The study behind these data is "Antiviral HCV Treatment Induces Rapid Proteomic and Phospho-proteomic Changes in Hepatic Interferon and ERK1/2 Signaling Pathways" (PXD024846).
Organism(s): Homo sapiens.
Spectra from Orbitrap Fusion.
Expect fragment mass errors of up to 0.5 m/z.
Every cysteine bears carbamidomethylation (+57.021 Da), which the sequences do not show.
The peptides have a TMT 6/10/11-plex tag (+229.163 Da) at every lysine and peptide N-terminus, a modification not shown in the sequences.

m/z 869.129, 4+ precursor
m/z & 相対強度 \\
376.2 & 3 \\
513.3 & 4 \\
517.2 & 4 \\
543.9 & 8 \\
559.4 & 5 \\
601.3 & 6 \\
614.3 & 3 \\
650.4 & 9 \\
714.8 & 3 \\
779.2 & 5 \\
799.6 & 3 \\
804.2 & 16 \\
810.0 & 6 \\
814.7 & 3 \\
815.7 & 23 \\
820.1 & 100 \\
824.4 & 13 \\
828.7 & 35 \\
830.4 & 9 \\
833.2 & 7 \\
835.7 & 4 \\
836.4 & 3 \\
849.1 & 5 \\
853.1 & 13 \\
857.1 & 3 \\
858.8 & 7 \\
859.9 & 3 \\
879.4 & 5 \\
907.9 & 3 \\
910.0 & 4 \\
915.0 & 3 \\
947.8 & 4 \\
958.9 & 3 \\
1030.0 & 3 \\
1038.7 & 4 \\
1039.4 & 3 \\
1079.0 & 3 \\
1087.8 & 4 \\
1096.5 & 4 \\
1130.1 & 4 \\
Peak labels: y18^3+ at 824.4 | y11^2+ or b11-H3PO4^2+ at 830.4 | b7^2+ at 650.4 | b6-H3PO4^2+ at 543.9 | b7-H3PO4^2+ at 601.3 | y12-H3PO4^2+ at 810.0 | b11^2+ at 879.4 | y7^2+ at 559.4 | b16-H3PO4^2+ at 1130.1 | y14-H3PO4^2+ at 910.0 | b3 at 517.2 | y17-H3PO4^2+ at 1096.5 | y2 at 513.3 | y14^2+ at 958.9 | y3 at 614.3 | y1 at 376.2
Candidate: DGDEKT[Phospho]DEEAEGPYS[Phospho]DNEM[Oxidation]LTHK (confidence 0.95)
Explained intensity: 26% | Protein match: Receptor expression-enhancing protein 3 (REEP3, Q6NUK4) | Protein's organism: Homo sapiens | Observed mass: 3472.487 Da | Stretches of unproven order: D1-D3, E4-K5, T6-D7, A10-E11, G12-D16, N17-L20